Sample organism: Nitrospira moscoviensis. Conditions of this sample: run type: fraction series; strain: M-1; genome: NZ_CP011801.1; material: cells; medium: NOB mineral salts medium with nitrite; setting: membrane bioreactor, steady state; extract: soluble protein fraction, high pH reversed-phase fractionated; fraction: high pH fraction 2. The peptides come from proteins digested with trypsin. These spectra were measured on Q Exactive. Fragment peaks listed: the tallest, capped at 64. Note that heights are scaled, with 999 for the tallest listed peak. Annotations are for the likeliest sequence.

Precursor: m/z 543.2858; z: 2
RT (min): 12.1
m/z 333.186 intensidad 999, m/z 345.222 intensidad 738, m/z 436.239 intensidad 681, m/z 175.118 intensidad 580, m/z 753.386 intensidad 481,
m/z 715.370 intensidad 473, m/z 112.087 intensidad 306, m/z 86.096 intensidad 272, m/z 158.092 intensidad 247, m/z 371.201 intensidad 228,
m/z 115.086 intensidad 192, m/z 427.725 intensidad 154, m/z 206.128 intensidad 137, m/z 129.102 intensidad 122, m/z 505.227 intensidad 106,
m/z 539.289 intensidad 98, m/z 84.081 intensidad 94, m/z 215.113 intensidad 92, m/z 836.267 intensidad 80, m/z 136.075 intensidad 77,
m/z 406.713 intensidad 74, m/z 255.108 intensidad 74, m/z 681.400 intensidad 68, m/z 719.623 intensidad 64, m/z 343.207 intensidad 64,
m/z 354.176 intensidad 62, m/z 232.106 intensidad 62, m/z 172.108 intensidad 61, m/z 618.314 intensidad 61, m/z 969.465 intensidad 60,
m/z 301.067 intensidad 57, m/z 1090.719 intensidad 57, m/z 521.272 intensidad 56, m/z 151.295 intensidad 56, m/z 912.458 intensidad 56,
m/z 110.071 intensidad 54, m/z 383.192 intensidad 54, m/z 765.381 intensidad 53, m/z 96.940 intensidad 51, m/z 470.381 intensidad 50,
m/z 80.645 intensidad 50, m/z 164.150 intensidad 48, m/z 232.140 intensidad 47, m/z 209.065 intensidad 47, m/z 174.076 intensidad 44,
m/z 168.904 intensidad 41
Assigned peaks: 333.186 is y3; 436.239 is y8^2+; 175.118 is y1; 753.386 is b7; 715.370 is y7; 112.087 is R-17 immonium; 86.096 is L/I immonium; 158.092 is y1-17; 371.201 is b3; 215.113 is y2-17; 343.207 is a3; 354.176 is b3-17; 618.314 is y6; 969.465 is y9-17; 383.192 is int. PLGD; 232.140 is y2
Hits:
- VDRPLGDTGR (confidence 0.99)
Modifications: none; Bonds covered: 6 of 9; Protein match: HEAT repeat domain-containing protein (NITMOv2_4500, A0A0K2GJ22); Protein positions: 434-443; Taxon: Nitrospira moscoviensis